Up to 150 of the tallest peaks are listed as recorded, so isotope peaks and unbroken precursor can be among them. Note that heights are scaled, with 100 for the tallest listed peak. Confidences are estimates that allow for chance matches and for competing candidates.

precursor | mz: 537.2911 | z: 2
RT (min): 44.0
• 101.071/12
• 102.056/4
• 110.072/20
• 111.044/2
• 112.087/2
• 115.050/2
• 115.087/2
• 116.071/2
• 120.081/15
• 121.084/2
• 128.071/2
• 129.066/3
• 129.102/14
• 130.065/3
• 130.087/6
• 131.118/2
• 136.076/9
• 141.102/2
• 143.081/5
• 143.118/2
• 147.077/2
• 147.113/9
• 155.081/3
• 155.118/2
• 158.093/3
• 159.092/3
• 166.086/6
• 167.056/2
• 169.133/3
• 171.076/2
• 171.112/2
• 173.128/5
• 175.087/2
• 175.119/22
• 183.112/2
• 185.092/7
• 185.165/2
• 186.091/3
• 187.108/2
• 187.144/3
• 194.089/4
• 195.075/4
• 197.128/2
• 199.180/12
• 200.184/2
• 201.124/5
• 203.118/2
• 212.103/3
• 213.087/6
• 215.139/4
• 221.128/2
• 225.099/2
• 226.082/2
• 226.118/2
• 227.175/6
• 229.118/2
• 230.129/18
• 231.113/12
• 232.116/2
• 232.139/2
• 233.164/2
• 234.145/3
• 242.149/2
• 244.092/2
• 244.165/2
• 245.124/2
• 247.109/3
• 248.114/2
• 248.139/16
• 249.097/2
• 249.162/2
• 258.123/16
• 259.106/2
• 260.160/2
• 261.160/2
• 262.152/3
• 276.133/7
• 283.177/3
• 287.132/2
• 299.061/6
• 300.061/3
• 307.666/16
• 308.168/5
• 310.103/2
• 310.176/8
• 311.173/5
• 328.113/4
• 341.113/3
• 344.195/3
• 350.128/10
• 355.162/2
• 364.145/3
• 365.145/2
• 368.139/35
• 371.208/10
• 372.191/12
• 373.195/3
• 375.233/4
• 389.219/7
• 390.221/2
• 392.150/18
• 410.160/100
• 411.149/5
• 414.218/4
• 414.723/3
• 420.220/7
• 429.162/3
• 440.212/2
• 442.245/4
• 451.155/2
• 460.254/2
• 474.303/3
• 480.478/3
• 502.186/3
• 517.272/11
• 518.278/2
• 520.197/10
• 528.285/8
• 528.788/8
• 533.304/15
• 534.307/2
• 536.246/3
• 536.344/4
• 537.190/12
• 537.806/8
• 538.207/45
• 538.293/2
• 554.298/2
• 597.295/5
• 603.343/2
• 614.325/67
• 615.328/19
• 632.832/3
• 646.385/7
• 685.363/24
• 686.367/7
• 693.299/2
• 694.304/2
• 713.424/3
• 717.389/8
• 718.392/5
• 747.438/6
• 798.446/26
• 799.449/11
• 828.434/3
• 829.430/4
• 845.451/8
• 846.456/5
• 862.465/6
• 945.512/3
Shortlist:
1) QFLAPGGVER, 0.99
Modified residues: none; Elemental formula: C48H76N14O14; Calculated monoisotopic mass: 1072.5665 Da; Mass error: +1.0 ppm; Explained intensity: 36%; From protein: LD23875p (Dmel\CG10565, Q9VP77); Position in protein: 36-45; Taxon: Drosophila melanogaster; Residues the ladder does not order: G7-E9
Fragment assignments: {"101.071": "a1", "102.056": "immonium E", "112.087": "immonium R-NH3", "120.081": "immonium F", "121.084": "immonium F+i", "158.093": "y1-NH3", "175.119": "y1", "212.103": "int. PGG", "226.118": "int. APG", "248.139": "a2", "258.123": "b2-H2O", "259.106": "b2-NH3", "276.133": "b2", "287.132": "y2-NH3", "307.666": "y6²⁺", "308.168": "y6²⁺+i", "311.173": "int. PGGV", "371.208": "b3-H2O", "372.191": "b3-NH3", "373.195": "b3-NH3+i", "389.219": "b3", "390.221": "b3+i", "440.212": "int. PGGVE", "442.245": "b4-H2O", "460.254": "b4", "517.272": "y5", "518.278": "y5+i", "528.285": "prec-H2O²⁺", "528.788": "prec-H2O²⁺+i", "597.295": "b6-NH3", "614.325": "b6", "615.328": "b6+i", "685.363": "y7", "686.367": "y7+i", "798.446": "y8", "799.449": "y8+i", "945.512": "y9"}

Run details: The origin of the sample is Drosophila melanogaster. The proteins underwent trypsin digestion. Mass spectrometer Q Exactive, fragmentation HCD.